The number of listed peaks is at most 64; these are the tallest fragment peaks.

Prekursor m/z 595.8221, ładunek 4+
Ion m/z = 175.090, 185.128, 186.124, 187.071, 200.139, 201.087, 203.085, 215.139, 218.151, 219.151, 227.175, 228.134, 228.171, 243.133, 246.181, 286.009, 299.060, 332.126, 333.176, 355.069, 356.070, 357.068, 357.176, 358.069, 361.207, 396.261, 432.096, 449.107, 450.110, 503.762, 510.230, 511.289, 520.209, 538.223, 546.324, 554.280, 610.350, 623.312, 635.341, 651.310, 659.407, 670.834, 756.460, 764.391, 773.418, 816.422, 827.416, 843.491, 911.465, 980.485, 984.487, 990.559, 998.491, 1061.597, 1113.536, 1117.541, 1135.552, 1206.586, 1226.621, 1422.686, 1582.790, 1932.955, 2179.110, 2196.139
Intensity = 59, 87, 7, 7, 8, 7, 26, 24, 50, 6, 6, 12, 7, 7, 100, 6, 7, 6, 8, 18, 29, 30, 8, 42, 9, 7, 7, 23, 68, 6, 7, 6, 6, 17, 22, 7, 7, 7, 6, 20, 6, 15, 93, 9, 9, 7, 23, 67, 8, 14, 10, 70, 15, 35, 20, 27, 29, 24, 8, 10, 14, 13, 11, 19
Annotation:
m/z 185.128: b2
m/z 228.171: y2-H2O
m/z 246.181: y2
m/z 361.207: y3
m/z 396.261: internal PIGK
m/z 511.289: internal PIGKD
m/z 546.324: y5
m/z 610.350: internal PIGKDV
m/z 659.407: y6
m/z 756.460: y7
m/z 773.418: y14^2+
m/z 843.491: y8
m/z 990.559: y9
m/z 1061.597: y10
m/z 2179.110: y20-NH3
m/z 2196.139: y20
Interpretation: AIEGVDHIIFSHAFSPIGKDVK
Conf.: 0.90
Mods: none | Formula: C110H170N28O31 | Cleavages seen: 10 of 21 | Order not shown by the fragments: A1-I2, E3-I8, I9-H12, G18-K19, V21-K22

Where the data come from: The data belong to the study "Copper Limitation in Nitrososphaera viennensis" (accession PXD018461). The specimen is from Nitrososphaera viennensis EN76. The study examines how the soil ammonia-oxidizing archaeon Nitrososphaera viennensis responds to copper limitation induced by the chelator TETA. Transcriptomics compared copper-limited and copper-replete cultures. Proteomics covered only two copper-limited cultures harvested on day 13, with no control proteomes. Sample conditions: strain: EN76; material: cells; treatment: copper limitation (TETA chelator); time: 13 days; extract: TRIzol protein extract. Digestion of the proteins employed trypsin. The measurements were made on Q Exactive Plus. Note that fragments of known charge are reported as if singly charged.